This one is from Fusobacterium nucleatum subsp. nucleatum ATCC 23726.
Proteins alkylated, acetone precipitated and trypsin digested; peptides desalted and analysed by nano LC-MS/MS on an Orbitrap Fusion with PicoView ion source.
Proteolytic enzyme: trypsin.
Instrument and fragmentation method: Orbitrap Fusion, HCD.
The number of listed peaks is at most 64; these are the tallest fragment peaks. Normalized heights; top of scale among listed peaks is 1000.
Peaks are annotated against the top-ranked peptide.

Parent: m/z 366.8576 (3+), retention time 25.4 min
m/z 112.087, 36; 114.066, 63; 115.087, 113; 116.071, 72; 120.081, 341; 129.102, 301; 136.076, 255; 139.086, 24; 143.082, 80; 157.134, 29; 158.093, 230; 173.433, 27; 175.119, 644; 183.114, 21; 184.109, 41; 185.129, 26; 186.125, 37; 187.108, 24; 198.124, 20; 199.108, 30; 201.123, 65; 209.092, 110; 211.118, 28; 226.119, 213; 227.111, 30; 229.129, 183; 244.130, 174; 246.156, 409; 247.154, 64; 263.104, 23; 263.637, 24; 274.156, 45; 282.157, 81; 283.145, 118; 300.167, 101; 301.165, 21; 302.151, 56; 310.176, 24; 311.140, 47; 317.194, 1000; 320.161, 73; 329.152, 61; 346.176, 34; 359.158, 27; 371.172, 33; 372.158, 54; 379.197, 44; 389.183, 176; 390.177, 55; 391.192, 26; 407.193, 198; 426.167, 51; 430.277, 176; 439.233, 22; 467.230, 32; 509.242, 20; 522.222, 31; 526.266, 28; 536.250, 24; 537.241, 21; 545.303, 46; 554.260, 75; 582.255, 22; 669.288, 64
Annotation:
y1 +R: 175.119
y2 +A: 246.156
y3 +A: 317.194
y4 +I: 430.277
y5 +D: 545.303
b2 +DK: 244.130
b3 +Y: 407.193
b4 +F: 554.260
b5 +D: 669.288
y1-NH3: 158.093
y2-NH3: 229.129
y3-NH3: 300.167
b2-H2O: 226.119
b3-H2O: 389.183
b4-H2O: 536.250
a3: 379.197
a4: 526.266
internal-AA-CO: 115.087
internal-AA: 143.082
internal-IA-CO: 157.134
internal-IA: 185.129
internal-FD: 263.104
internal-YF-CO: 283.145
internal-YF: 311.140
internal-YFD: 426.167
internal-KYF: 439.233
imm R-NH3: 112.087
imm F: 120.081
imm Y: 136.076
Leading candidate: DKYFDIAAR
Certainty: very strong
Formula: C50H75N13O15 | Precursor error: +0.4 ppm | Share of listed intensity explained: 74% | Backbone bonds with an ion: 7 of 8 | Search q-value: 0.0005 | Species: Fusobacterium nucleatum | Precursor neutral mass: 1097.551 Da | Stretches of unproven order: D1-K2